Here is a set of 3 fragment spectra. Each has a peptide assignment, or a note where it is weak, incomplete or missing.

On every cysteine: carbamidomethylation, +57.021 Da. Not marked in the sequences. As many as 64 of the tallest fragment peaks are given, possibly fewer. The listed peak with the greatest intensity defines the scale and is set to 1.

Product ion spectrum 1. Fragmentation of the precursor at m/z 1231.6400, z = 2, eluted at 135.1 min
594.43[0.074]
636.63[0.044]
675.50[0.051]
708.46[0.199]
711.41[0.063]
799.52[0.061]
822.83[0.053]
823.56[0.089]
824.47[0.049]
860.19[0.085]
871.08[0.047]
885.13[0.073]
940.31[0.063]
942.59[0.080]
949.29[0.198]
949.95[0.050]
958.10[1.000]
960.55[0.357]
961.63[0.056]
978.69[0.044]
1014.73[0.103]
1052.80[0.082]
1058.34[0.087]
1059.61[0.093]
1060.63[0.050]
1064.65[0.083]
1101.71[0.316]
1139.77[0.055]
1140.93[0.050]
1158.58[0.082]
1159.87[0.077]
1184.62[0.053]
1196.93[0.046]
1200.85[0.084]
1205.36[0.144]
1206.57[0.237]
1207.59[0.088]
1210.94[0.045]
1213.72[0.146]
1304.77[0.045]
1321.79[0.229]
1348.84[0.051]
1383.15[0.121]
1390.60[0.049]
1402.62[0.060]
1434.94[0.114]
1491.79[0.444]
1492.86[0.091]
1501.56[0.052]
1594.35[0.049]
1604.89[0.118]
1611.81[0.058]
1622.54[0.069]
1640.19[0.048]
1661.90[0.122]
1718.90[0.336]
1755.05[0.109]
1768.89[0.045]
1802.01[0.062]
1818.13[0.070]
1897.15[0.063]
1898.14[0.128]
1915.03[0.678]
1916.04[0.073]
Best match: FLSSLPVGGIGLDFVHDNGYNLK
Estimated confidence: toss-up
Other contenders: FLSSLPVGGLGLDFVHDNGYNLK - toss-up
Mass alone cannot separate the I and L versions.
Ion assignments (top candidate): y18++ (958.10); y18 (1915.03); y13 (1491.79); y8 (960.55); y16 (1718.90); y21++ (1101.71); y10 (1206.57); y11 (1321.79); y6 (708.46); y18-H2O++ (949.29); a19 or y18-NH3 (1898.14); y15 (1661.90); y14 (1604.89); y12 (1434.94); b17 (1755.05); y19++ (1014.73); y9 (1059.61); y13 iso1 (1492.86); y7 (823.56); y10 iso1 (1207.59); y20++ (1058.34); y16++ (860.19); b22++ or y22++ (1158.58); y8-H2O (942.59); y5 (594.43); y18 iso1 (1916.04); y17 (1818.13); y18-H2O (1897.15); y8 iso1 (961.63); y9 iso1 (1060.63); y7 iso1 (824.47); y11-NH3 (1304.77)

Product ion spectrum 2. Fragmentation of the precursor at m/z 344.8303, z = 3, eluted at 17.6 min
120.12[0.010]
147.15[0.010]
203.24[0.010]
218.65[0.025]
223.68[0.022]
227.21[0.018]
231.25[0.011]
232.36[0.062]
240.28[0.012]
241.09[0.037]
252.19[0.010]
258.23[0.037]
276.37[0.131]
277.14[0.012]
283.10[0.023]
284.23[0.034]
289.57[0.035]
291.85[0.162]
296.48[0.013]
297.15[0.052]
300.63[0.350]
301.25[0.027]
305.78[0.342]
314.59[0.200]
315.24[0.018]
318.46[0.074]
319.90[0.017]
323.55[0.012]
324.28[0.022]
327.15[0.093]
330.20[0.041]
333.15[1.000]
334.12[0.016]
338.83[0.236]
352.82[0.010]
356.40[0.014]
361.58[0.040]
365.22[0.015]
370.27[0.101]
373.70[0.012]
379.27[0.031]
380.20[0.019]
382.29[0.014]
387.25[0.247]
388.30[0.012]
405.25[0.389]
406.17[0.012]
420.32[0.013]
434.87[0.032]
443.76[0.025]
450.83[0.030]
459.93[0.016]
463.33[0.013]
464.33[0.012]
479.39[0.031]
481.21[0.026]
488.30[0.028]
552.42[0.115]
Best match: GGHQTFEEK
Estimated confidence: near certain
Modified residues: none; Precursor error: +1.8 ppm; Bond coverage: 6 of 8; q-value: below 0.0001
Ion assignments: y3 (405.25); b6-H2O++ (305.78); y3-H2O (387.25); b6++ (314.59); y2 (276.37); y4 (552.42); b7-H2O++ (370.27); y5++ (327.15); y2-H2O (258.23); b7++ (379.27); y8++ (488.30); b5 (481.21); b8++ (443.76); y3-H2O iso1 (388.30); y3 iso1 (406.17)

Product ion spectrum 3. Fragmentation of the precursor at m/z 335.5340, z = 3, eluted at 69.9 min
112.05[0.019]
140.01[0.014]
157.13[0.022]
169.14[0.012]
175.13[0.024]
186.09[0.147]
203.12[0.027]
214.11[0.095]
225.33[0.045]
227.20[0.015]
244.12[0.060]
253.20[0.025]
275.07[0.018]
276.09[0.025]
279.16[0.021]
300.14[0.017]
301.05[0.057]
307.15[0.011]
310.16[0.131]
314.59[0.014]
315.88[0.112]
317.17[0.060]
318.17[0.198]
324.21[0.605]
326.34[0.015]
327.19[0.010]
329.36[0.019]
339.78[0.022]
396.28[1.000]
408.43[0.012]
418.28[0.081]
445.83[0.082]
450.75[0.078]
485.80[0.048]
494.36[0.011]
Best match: NVLLDRFK
Estimated confidence: very likely
Modified residues: none; Precursor error: -1.3 ppm; Bond coverage: 3 of 7; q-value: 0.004
Ion assignments: y6++ (396.28); a2 (186.09); b3-NH3 (310.16); b2 (214.11); y7++ (445.83); y2-H2O (276.09); y5++ (339.78)

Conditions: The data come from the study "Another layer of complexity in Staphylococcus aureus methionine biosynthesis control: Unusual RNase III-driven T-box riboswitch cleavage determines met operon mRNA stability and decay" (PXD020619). The origin of the sample is Staphylococcus aureus subsp. aureus str. Newman. Protein cleavage by trypsin. Tandem mass spectra were obtained by CID. Fragment m/z values are accurate only to about 0.5.